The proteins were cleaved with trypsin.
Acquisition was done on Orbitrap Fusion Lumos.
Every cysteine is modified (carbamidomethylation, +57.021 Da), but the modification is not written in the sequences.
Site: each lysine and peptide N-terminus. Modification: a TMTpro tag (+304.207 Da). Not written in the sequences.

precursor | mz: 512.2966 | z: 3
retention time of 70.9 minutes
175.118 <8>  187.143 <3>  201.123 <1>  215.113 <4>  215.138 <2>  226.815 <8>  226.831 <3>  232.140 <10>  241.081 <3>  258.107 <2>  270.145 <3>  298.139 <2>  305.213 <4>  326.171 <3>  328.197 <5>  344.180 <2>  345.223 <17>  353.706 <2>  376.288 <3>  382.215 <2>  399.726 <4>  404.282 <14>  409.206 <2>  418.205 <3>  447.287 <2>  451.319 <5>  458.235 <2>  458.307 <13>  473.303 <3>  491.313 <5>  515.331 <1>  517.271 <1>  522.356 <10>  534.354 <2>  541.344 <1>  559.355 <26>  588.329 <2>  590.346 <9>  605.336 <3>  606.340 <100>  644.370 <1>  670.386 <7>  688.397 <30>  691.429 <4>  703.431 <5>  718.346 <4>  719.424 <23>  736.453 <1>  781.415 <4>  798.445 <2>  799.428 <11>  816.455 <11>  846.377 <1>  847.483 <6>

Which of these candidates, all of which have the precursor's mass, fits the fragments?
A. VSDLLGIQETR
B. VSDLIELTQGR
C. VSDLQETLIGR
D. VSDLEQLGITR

C, i.e. VSDLQETLIGR. Looking at matched b and y ions, we get 6 for A, 7 for B, 12 for C and 7 for D.

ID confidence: 99%
Identified fragments: y1 175.118, y2 232.140, y3 345.223, y4 458.307, y5 559.355, y6 688.397, y7 816.455, b1 404.282, b2 491.313, b3 606.340, b4 719.424, b5 847.483, y2-NH3 215.113, y3-NH3 328.197, y5-H2O 541.344, y6-H2O 670.386, y7-H2O 798.445, y7-NH3 799.428, y7-H2O²⁺ 399.726, b2-H2O 473.303, b3-H2O 588.329, a1 376.288, a4 691.429, int(TL-CO) 187.143, int(TL) 215.138, int(QE) 258.107, int(ETL-H2O) 326.171, int(ETL) 344.180, whole tag 305.213
Probable co-eluting peptide: AVDLISNVAGDR [z=3] - y4 418.205, y5 517.271, b3 590.346, b4 703.431, y7 718.346